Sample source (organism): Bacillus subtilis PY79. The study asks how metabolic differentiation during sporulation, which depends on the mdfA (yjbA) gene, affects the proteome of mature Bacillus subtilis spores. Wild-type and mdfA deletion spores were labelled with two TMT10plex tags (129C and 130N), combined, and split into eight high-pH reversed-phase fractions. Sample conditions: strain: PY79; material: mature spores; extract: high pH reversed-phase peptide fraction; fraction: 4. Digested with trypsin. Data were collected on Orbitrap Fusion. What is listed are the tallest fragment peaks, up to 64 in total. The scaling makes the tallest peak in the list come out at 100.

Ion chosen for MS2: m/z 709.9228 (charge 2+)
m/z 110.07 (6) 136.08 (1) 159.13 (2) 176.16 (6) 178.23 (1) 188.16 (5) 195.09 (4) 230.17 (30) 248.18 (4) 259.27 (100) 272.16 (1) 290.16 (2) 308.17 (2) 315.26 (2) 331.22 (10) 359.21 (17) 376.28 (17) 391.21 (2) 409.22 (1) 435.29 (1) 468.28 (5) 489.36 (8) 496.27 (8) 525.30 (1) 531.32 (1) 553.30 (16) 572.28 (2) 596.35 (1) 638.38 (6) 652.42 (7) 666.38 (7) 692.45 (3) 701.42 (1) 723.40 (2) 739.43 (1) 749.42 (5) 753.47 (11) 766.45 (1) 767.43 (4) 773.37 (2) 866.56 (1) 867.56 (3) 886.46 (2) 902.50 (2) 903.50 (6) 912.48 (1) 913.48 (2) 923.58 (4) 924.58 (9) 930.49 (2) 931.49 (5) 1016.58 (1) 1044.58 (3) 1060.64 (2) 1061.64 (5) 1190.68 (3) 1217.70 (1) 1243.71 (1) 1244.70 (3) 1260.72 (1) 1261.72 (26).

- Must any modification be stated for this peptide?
  Yes; a TMT 6/10/11-plex tag on the N-terminus and a TMT 6/10/11-plex tag on K8.

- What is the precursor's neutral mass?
  1417.831 Da, from (m/z − 1.00728) × 2.

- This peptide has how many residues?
  Its length is 8 residues.

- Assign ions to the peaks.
  y1 +K(+229.16) 376.28; y2 +I 489.36; y3 +Y 652.42; y4 +T 753.47; y5 +I 866.56; y6 +G 923.58; y7 +H 1060.64; b1 +(+229.16)-E 359.21; b2 +H 496.27; b3 +G 553.30; b4 +I 666.38; b5 +T 767.43; b6 +Y 930.49; b5-H2O 749.42; b6-H2O 912.48; a1 331.22; a2 468.28; a3 525.30; a4 638.38; a5 739.43; a6 902.50; int(GIT) 272.16; int(HGI) 308.17; int(HGIT) 409.22; immonium H 110.07; immonium Y 136.08; whole tag 230.17

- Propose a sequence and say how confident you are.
  (+229.16)-EHGITYIK(+229.16) 99%

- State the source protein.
  Surfactin synthase subunit 2 (srfAB, Q04747), residues 1726 to 1733.

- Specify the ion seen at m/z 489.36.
  m/z 489.36: y2, the last 2 residues (IK), charge 1+.